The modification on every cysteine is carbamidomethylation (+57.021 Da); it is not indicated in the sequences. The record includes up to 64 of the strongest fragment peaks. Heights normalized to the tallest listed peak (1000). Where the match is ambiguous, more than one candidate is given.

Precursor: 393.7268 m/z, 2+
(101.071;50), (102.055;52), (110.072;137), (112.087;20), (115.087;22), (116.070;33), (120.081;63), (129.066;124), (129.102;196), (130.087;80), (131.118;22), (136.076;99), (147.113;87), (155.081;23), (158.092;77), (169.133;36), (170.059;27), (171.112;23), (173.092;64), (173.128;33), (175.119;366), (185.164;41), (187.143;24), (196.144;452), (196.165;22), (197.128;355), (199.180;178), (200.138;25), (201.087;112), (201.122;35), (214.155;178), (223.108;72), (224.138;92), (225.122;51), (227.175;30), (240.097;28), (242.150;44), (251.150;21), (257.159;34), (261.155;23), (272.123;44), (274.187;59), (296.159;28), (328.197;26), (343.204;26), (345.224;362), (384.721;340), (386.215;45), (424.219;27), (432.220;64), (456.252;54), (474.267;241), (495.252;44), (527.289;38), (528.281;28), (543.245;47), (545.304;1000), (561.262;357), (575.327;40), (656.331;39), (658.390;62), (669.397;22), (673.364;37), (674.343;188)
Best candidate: QIAEAVR
Conf.: high, 98%
Other contenders: none
Modified residues: none | Explained intensity: 53% | Precursor neutral mass: 785.439 Da | Residues the ladder does not order: none
Matched peaks: y(5) at 545.30; y(1) at 175.12; y(3) at 345.22; p-H2O 2+ at 384.72; y(4) at 474.27; a(2) at 214.16; int(AE) at 201.09; b(2)-H2O at 224.14; y(1)-NH3 at 158.09; int(AE-CO) at 173.09; y(6) at 658.39; y(2) at 274.19; y(4)-H2O at 456.25; immonium E at 102.06; b(2)-NH3 at 225.12; a(1) at 101.07; int(AEA) at 272.12; b(2) at 242.15; b(5)-H2O at 495.25; y(5)-H2O at 527.29; y(2)-NH3 at 257.16; b(3)-NH3 at 296.16; y(5)-NH3 at 528.28; b(4)-H2O at 424.22; y(3)-NH3 at 328.20; int(AV) at 171.11; immonium R-NH3 at 112.09

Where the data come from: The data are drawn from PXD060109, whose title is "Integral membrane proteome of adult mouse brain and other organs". The sample comes from Mus musculus. Membrane preparations extracted with 100 mM Na2CO3 pH 11, pellets solubilized in ComplexioLyte91, short SDS-PAGE, in-gel tryptic digestion; nanoLC C18 reversed-phase, LTQ Orbitrap XL (also Q Exactive HF-X), label-free quantification. Cleaved with trypsin.